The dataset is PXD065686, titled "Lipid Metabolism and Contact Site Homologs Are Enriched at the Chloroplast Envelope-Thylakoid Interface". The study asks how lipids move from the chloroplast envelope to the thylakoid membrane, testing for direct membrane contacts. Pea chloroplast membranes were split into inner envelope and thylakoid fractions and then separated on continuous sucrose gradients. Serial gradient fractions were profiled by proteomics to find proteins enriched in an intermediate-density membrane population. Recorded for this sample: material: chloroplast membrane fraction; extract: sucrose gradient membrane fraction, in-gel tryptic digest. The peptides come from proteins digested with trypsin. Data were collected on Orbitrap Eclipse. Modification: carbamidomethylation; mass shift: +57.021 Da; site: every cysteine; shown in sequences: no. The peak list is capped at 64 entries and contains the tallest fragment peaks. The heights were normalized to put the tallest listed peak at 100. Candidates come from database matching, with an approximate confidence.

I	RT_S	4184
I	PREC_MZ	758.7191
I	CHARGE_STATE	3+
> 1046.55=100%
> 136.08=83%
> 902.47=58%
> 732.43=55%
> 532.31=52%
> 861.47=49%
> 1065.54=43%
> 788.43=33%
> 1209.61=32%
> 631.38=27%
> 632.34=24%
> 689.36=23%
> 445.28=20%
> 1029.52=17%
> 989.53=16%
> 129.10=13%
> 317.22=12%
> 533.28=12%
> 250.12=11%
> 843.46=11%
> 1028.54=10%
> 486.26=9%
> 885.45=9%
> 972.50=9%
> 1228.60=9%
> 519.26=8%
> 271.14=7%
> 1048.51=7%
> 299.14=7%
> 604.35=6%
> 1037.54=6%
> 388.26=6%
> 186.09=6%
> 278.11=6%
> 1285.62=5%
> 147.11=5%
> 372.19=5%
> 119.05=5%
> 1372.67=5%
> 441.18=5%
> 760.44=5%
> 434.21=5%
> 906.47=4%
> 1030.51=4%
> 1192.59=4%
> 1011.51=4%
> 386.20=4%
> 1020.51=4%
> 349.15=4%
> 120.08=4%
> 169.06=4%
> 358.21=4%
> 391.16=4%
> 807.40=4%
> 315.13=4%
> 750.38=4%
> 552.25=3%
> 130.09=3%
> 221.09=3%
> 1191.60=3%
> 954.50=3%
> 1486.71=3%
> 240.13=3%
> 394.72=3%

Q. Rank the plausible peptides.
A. KQDFIGVNYYGQETVSGAGLK - 0.99

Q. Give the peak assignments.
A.
147.11 y1 +K
317.22 y3 +GL
388.26 y4 +A
445.28 y5 +G
532.31 y6 +S
631.38 y7 +V
732.43 y8 +T
861.47 y9 +E
989.53 y10 +Q
1046.55 y11 +G
1209.61 y12 +Y
1372.67 y13 +Y
1486.71 y14 +N
372.19 b3 +KQD
519.26 b4 +F
632.34 b5 +I
689.36 b6 +G
788.43 b7 +V
394.72 b7^2
902.47 b8 +N
1065.54 b9 +Y
533.28 b9^2
1228.60 b10 +Y
1285.62 b11 +G
129.10 y1-18
130.09 y1-17
843.46 y9-18
972.50 y10-17
486.26 y10-18^2
1028.54 y11-18
1029.52 y11-17
1191.60 y12-18
1192.59 y12-17
240.13 b2-17
120.08 b2-18^2
386.20 b7-17^2
885.45 b8-17
1048.51 b9-17
604.35 a5
760.44 a7
1037.54 a9
186.09 internal GQ
221.09 internal YG
250.12 internal NY-28
271.14 internal GVN
278.11 internal NY
315.13 internal GQE
349.15 internal YGQ
391.16 internal QDF
434.21 internal GVNY
441.18 internal NYY
136.08 immonium Y

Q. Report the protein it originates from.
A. Beta-glucosidase-like sfr2 (KIW84_040807, A0A9D4X830, Pisum sativum), residues 389 to 409.

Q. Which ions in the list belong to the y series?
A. y1, y3, y4, y5, y6, y7, y8, y9, y10, y11, y12, y13 and y14.